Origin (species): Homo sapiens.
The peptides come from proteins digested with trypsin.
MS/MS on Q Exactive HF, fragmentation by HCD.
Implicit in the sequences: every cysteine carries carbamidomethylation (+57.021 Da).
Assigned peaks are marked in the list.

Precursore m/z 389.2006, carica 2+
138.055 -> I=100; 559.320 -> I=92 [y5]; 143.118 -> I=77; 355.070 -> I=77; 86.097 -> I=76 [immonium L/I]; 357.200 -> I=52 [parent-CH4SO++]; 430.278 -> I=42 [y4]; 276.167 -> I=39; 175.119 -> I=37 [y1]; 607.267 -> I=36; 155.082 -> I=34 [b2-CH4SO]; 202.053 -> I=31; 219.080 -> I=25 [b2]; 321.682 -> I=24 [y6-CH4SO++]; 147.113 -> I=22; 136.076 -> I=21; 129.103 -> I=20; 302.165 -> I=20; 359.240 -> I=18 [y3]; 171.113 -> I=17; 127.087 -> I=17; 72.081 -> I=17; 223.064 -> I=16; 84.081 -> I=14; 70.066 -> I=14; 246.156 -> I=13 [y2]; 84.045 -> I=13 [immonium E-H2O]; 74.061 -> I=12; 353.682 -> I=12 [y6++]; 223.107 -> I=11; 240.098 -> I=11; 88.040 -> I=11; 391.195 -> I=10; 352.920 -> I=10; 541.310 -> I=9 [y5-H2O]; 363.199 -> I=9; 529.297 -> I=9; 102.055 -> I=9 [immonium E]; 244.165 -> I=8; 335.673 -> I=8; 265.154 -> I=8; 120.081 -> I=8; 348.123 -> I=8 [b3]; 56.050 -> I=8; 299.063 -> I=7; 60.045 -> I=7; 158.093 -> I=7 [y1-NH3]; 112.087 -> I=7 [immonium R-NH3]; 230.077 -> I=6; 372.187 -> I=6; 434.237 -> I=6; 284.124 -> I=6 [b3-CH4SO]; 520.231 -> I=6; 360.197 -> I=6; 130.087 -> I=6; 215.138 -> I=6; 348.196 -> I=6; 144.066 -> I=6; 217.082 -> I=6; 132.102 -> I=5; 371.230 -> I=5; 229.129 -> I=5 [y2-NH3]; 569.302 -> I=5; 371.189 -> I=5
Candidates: {"AM(ox)EALAR": "high, 99%"}
Mods: oxidation on M2 | Chemical formula: C31H56N10O11S | Precursor error: +2.0 ppm | Bond coverage: 6 of 6 | Source protein: Probable ATP-dependent RNA helicase DDX46 (DDX46, Q7L014) | Organism: Homo sapiens | Neutral mass: 776.387 Da | Order not fixed by the main ion series: none